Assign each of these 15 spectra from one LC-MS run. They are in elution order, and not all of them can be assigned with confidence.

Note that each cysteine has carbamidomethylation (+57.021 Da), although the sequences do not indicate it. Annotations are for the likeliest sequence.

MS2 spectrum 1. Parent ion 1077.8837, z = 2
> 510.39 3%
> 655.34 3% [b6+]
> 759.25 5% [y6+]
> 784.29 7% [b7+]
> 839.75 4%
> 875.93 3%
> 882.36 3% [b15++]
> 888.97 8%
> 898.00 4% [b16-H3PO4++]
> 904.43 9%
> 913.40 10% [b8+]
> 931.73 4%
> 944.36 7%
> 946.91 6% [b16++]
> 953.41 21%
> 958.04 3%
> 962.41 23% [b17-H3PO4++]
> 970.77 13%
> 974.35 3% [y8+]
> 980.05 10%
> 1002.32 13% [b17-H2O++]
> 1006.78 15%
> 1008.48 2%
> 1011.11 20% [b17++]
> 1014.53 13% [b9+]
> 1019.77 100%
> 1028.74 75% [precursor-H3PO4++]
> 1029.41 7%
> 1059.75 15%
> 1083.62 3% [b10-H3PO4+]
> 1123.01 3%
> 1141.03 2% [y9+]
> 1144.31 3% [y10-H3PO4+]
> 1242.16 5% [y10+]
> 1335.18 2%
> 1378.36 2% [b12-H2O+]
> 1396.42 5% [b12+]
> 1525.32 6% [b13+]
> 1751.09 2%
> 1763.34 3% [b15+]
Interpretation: KPAQETEETS[+79.9663]SQES[+79.9663]AEED (0.85); KPAQETEETSS[+79.9663]QES[+79.9663]AEED (0.10)
These differ only in where the modification sits.
Formula: C78H125N21O46P2 | Calculated monoisotopic mass: 2153.7563 Da | Source protein: High mobility group protein HMGI-C (Hmga2, P52927) | Neutral mass: 2153.753 Da

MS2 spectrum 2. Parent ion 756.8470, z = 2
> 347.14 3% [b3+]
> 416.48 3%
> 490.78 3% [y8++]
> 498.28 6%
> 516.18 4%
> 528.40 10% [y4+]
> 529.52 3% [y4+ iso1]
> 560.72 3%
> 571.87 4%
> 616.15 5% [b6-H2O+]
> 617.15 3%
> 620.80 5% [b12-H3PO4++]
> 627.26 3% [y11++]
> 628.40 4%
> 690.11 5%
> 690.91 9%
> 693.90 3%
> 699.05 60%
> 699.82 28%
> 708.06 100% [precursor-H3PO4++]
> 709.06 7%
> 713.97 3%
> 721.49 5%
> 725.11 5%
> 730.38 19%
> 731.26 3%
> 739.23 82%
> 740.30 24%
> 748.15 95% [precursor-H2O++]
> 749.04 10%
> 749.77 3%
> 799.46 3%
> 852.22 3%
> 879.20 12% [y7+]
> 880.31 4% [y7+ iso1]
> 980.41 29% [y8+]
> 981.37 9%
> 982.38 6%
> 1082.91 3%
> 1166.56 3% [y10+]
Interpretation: CVSSVTPSS[+79.9663]PKQR (0.65); CVSSVTPS[+79.9663]SPKQR (0.25); CVSSVT[+79.9663]PSSPKQR (0.10)
These differ only in where the modification sits.
Source protein: Cilia- and flagella-associated protein 97 (Cfap97, Q6ZPR1) | Neutral mass: 1511.679 Da

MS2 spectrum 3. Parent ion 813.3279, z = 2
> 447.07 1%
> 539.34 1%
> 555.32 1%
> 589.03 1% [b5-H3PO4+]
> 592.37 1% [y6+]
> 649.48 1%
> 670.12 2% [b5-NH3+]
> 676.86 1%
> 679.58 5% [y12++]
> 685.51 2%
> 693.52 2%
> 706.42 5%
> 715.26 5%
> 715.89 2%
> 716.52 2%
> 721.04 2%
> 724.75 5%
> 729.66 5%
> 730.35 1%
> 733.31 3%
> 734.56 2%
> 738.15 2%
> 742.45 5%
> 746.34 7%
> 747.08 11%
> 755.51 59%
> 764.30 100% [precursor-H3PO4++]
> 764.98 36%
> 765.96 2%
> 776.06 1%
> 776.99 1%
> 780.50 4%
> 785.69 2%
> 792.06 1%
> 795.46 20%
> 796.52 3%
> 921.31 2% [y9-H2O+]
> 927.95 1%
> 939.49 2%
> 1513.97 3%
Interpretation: S[+79.9663]THNS[+79.9663]PIHTATGSR (0.50); ST[+79.9663]HNS[+79.9663]PIHTATGSR (0.35)
These differ only in where the modification sits.
Neutral mass: 1624.641 Da

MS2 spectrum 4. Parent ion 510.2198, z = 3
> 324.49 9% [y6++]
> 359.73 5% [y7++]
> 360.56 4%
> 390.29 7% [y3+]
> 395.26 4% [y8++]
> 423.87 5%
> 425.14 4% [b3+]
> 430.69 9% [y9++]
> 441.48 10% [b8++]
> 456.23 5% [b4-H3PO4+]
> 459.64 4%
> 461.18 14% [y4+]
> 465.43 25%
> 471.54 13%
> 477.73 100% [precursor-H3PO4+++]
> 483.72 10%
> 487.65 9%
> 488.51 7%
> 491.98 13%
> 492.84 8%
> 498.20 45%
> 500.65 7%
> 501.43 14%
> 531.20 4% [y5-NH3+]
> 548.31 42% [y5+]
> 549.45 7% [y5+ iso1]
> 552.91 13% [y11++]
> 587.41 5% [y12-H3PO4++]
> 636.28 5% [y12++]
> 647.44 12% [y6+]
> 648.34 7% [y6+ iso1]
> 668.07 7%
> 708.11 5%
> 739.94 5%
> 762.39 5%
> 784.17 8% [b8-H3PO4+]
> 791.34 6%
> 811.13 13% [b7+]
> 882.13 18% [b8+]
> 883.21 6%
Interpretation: PCS[+79.9663]EDAAAVSASKR (0.99)
Formula: C57H98N19O26PS | Calculated monoisotopic mass: 1527.6389 Da | Source protein: Deoxyuridine 5'-triphosphate nucleotidohydrolase (Dut, Q9CQ43) | Neutral mass: 1527.638 Da

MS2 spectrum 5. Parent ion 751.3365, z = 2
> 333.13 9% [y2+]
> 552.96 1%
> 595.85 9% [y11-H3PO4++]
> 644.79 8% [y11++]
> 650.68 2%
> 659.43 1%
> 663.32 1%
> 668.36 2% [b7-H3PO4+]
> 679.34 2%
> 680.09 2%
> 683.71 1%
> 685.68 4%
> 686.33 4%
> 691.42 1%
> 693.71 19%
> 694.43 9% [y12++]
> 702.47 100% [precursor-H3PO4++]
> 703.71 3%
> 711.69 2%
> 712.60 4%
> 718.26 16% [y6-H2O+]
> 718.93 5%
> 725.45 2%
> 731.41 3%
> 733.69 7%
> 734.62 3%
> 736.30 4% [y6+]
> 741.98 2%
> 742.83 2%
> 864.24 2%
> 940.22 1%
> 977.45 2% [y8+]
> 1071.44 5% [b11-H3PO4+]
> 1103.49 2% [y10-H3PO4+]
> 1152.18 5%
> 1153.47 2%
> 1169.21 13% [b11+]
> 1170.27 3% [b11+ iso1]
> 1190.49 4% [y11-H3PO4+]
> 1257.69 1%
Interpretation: NVSGS[+79.9663]LKNSSDWK (0.50); NVS[+79.9663]GSLKNSSDWK (0.45)
These differ only in where the modification sits.
Source protein: Serine/threonine-protein kinase 4 (Stk4, Q9JI11) | Neutral mass: 1500.658 Da

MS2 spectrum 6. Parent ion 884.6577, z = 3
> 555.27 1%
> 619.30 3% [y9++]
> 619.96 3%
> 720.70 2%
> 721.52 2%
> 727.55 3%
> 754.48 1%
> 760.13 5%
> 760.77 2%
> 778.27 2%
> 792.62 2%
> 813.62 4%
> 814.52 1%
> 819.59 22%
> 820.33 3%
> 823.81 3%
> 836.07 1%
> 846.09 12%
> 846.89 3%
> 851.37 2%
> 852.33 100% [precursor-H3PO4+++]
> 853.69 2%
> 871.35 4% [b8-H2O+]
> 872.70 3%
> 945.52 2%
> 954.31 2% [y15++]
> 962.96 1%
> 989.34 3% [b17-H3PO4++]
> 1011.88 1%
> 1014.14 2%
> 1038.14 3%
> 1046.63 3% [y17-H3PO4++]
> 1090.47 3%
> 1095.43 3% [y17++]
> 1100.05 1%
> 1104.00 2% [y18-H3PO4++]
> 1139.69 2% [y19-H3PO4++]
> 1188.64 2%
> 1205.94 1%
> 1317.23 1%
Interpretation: LYADS[+79.9663]DSGEDS[+79.9663]DKRSCEESWR (0.45); LYADS[+79.9663]DS[+79.9663]GEDSDKRSCEESWR (0.40)
These differ only in where the modification sits.
Source protein: Kinesin-like protein KIF1C (Kif1c, O35071) | Neutral mass: 2650.951 Da

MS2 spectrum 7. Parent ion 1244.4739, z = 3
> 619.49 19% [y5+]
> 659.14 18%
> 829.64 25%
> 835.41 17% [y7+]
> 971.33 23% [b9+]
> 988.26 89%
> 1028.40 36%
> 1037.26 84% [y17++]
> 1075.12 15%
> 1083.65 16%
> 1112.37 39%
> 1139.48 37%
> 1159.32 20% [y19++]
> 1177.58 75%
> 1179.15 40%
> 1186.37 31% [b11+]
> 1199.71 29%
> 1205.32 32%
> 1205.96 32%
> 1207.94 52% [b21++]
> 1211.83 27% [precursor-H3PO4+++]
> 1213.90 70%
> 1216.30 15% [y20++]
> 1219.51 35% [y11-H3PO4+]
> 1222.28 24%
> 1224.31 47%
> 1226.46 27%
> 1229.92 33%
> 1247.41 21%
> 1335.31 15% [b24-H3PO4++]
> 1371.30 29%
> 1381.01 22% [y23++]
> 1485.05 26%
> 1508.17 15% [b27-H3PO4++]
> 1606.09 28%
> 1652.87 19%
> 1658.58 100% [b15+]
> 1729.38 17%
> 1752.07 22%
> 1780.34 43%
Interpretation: TVSTQHSTESQDNDQPDY[+79.9663]DSVAS[+79.9663]DEDTDVETR (0.55); TVSTQHSTESQDNDQPDYDS[+79.9663]VAS[+79.9663]DEDTDVETR (0.25)
These differ only in where the modification sits.
Neutral mass: 3730.400 Da

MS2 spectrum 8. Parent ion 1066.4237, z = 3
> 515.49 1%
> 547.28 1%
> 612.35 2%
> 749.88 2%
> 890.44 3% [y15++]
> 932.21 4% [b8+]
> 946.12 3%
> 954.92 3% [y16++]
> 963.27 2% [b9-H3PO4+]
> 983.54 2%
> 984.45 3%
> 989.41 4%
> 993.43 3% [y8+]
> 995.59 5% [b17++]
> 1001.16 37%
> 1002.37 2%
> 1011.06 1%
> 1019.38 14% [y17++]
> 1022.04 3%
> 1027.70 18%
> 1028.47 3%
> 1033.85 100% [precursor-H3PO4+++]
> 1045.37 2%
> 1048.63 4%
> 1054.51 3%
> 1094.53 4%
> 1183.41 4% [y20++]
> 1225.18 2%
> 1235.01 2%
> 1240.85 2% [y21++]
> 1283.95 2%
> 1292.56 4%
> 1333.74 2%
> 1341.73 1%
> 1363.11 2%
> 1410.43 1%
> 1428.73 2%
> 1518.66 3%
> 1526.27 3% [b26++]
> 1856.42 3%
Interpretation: [-17.0265]-QS[+79.9663]NASS[+79.9663]DVEVEEKETNVSKEDTDQEEK (0.35); [-17.0265]-QS[+79.9663]NAS[+79.9663]SDVEVEEKETNVSKEDTDQEEK (0.30); [-17.0265]-QSNAS[+79.9663]S[+79.9663]DVEVEEKETNVSKEDTDQEEK (0.30)
These differ only in where the modification sits.
Source protein: PC4 and SFRS1-interacting protein (Psip1, Q99JF8) | Neutral mass: 3196.249 Da

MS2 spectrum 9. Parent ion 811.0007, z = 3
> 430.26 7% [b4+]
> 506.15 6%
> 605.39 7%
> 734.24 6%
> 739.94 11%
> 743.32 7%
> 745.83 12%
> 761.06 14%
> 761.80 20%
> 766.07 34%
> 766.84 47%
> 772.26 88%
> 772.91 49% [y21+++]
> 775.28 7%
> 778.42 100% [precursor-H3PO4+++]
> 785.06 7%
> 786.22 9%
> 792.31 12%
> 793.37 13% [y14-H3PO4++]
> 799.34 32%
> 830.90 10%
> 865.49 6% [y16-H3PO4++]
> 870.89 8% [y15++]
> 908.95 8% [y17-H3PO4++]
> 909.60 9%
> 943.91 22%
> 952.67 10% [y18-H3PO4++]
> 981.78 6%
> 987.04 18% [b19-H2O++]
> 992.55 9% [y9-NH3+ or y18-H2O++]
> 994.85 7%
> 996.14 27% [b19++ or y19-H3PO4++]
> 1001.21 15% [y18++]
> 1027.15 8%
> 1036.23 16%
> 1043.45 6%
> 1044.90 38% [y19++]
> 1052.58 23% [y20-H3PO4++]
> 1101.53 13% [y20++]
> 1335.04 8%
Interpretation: NDLSSSSGS[+79.9663]LNLS[+79.9663]HGSSSLEHR (0.10); NDLSSSSGSLNLSHGSS[+79.9663]S[+79.9663]LEHR (0.10); NDLSSSSGS[+79.9663]LNLSHGSSS[+79.9663]LEHR (0.05); NDLSSSSGS[+79.9663]LNLSHGSS[+79.9663]SLEHR (0.05)
These differ only in where the modification sits.
Neutral mass: 2429.980 Da

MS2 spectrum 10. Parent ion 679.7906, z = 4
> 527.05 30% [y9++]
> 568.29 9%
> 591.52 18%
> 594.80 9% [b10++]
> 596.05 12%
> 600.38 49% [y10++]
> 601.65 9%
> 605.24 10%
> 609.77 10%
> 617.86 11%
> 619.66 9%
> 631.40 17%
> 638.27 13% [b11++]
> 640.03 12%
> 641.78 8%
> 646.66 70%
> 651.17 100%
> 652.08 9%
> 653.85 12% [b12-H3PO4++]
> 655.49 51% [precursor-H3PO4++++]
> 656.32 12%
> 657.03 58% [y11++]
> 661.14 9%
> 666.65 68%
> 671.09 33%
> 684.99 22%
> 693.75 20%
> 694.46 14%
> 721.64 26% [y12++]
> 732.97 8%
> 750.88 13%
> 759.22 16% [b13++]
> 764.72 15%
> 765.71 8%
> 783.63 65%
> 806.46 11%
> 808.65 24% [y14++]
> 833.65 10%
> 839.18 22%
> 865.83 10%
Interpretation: NSS[+79.9663]PRS[+79.9663]PTNSSEIFTPAHEENVR (0.50); NS[+79.9663]SPRS[+79.9663]PTNSSEIFTPAHEENVR (0.15); NS[+79.9663]S[+79.9663]PRSPTNSSEIFTPAHEENVR (0.10); NSS[+79.9663]PRSPT[+79.9663]NSSEIFTPAHEENVR (0.05)
These differ only in where the modification sits.
Neutral mass: 2715.133 Da

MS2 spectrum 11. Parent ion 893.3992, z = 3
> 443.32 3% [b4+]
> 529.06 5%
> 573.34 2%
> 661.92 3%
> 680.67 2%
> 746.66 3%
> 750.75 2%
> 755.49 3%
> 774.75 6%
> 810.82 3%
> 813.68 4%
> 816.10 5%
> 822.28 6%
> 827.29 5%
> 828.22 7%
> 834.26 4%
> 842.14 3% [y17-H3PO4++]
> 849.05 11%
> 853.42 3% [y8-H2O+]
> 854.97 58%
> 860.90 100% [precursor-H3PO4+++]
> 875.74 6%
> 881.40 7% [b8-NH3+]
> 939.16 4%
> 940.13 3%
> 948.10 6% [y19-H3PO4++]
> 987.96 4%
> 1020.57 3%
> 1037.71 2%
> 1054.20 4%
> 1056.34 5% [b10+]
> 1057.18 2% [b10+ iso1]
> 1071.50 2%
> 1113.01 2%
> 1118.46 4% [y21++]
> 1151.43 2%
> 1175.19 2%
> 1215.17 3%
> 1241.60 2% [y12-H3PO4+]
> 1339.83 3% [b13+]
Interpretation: ITVEKDPDSALGIS[+79.9663]DGETS[+79.9663]PSSKGK (0.20); ITVEKDPDSALGISDGETS[+79.9663]PSS[+79.9663]KGK (0.15); ITVEKDPDSALGISDGETS[+79.9663]PS[+79.9663]SKGK (0.15); ITVEKDPDSALGISDGET[+79.9663]S[+79.9663]PSSKGK (0.10)
These differ only in where the modification sits.
Neutral mass: 2677.176 Da

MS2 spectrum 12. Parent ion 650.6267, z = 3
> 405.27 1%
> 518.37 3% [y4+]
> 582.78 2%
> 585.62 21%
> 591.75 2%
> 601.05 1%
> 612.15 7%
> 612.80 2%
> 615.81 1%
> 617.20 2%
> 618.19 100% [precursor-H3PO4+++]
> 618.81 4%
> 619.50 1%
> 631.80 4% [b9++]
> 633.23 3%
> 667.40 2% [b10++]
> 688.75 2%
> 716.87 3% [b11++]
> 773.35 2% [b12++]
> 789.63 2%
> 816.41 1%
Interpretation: TRS[+79.9663]QS[+79.9663]REEQAVLMVR (0.50); T[+79.9663]RS[+79.9663]QSREEQAVLMVR (0.25); T[+79.9663]RSQS[+79.9663]REEQAVLMVR (0.25)
These differ only in where the modification sits.
Source protein: GAS2-like protein 1 (Gas2l1, Q8JZP9) | Neutral mass: 1948.858 Da

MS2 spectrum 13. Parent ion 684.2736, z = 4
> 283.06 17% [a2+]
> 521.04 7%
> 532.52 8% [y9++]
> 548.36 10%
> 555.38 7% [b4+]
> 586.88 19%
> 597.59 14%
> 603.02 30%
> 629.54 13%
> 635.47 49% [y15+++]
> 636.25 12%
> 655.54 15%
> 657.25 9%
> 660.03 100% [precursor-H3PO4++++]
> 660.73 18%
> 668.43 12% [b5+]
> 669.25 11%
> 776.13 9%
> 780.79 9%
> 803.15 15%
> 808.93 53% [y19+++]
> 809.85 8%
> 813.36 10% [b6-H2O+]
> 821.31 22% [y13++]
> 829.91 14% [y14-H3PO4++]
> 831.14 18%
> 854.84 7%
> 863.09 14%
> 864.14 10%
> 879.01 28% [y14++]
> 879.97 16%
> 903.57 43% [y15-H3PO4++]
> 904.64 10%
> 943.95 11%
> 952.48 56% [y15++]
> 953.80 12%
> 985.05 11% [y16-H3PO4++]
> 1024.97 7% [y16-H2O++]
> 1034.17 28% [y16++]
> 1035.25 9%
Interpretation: FYDEIYFDS[+79.9663]DS[+79.9663]EDEDKTVTKK (0.35); FYDEIYFDSDS[+79.9663]EDEDKT[+79.9663]VTKK (0.20); FYDEIYFDS[+79.9663]DSEDEDKT[+79.9663]VTKK (0.15); FYDEIYFDSDS[+79.9663]EDEDKTVT[+79.9663]KK (0.10)
These differ only in where the modification sits.
Neutral mass: 2733.065 Da

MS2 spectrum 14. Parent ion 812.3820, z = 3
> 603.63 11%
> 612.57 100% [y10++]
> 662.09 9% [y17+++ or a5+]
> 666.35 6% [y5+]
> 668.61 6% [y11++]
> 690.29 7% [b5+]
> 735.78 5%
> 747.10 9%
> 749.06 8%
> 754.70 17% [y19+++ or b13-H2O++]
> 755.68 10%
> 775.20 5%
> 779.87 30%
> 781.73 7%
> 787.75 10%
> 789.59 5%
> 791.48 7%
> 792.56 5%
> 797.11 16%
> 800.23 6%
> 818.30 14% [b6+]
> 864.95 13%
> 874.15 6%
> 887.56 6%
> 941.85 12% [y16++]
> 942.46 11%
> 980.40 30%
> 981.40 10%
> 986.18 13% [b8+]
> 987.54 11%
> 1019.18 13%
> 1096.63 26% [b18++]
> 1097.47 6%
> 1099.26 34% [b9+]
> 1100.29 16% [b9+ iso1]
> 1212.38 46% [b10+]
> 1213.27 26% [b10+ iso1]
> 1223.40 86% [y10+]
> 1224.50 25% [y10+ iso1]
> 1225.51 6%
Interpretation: [+42.0106]-MDYTHQPALIPCGQDKYMPK (0.90)
Formula: C107H163N27O32S3 | Calculated monoisotopic mass: 2434.1120 Da | Source protein: Ras association domain-containing protein 2 (Rassf2, Q8BMS9) | Neutral mass: 2434.124 Da

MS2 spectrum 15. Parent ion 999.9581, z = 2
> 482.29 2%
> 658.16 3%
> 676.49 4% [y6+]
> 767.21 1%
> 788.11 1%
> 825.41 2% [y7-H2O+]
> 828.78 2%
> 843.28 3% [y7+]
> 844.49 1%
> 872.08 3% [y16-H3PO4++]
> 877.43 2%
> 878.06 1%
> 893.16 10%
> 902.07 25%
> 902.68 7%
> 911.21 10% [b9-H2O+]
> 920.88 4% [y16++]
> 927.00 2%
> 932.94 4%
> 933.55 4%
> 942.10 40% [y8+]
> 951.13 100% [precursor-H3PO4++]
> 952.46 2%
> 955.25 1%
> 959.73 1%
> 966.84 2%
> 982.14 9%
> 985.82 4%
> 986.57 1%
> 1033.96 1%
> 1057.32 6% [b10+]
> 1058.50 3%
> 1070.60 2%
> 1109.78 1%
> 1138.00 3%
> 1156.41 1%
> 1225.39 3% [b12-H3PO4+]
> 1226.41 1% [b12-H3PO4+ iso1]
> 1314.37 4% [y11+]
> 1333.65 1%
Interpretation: ASSGKSS[+79.9663]PFKVS[+79.9663]PLSFGR (0.60); ASSGKS[+79.9663]SPFKVS[+79.9663]PLSFGR (0.20); ASS[+79.9663]GKSSPFKVS[+79.9663]PLSFGR (0.05)
These differ only in where the modification sits.
Source protein: Caveolae-associated protein 2 (Cavin2, Q63918) | Neutral mass: 1997.902 Da

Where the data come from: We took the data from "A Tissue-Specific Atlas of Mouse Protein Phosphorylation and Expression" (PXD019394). Material from Mus musculus was analysed. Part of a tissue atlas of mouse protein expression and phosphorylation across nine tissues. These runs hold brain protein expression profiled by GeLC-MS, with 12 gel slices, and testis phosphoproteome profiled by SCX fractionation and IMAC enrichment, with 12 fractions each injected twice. Sample details: run type: fraction series; material: testis; extract: phosphopeptides, SCX-IMAC enrichment; fraction: 9. The peptides come from proteins digested with trypsin. Acquisition: CID on LTQ Orbitrap. MS2 resolution: low (0.5 m/z tolerance).